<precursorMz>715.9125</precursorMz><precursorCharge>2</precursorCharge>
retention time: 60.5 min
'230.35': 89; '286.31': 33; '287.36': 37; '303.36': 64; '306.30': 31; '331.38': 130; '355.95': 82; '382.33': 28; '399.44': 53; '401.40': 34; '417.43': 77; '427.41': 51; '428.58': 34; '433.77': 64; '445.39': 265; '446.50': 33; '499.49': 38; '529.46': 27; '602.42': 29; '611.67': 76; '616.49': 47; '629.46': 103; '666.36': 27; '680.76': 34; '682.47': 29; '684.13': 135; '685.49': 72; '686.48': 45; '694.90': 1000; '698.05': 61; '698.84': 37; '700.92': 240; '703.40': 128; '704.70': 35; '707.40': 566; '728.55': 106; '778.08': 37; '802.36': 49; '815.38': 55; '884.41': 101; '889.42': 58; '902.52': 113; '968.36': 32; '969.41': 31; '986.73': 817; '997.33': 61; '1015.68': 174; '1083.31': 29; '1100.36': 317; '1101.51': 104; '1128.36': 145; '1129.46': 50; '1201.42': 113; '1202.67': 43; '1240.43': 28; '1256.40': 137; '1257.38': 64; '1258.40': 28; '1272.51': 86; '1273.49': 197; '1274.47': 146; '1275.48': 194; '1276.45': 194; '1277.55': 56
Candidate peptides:
- [+229.1629]-TNPSVSSLLQR	confident, 99%
Formula: C58[13C]4H108N17[15N]O20
Intensity explained: 46%
Bond coverage: 7 of 10
Protein match: Gem-associated protein 4 (GEMIN4, P57678)
Protein positions: 1018-1028
Protein's organism: Homo sapiens
Observed mass: 1429.810 Da
Residues whose order the peaks leave open: P3-S4, L9-R11
Fragment matches: 286.31 y(2)-NH3; 331.38 b(1); 399.44 y(3)-NH3; 417.43 a(2); 427.41 b(2)-H2O; 445.39 b(2); 446.50 b(2) isotope; 529.46 y(4); 616.49 y(5); 629.46 b(4); 685.49 y(6)-H2O; 703.40 y(6); 707.40 precursor-H2O++; 728.55 b(5); 815.38 b(6); 884.41 b(7)-H2O; 902.52 b(7); 986.73 y(9); 1015.68 b(8); 1100.36 y(10); 1101.51 y(10) isotope

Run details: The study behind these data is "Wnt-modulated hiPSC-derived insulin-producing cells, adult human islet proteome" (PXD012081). Organism: Homo sapiens. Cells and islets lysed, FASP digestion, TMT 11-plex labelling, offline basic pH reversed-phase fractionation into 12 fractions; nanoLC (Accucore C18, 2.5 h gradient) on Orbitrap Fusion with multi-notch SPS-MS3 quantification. Sample conditions: run type: fraction series; material: hiPSC-derived pancreatic endocrine cells and adult pancreatic islets (mixed in TMT pool); extract: basic pH reversed-phase peptide fraction. Cleaved with trypsin. The instrument in this experiment was Orbitrap Fusion; ions were fragmented by CID. MS2 resolution: low (0.5 m/z tolerance).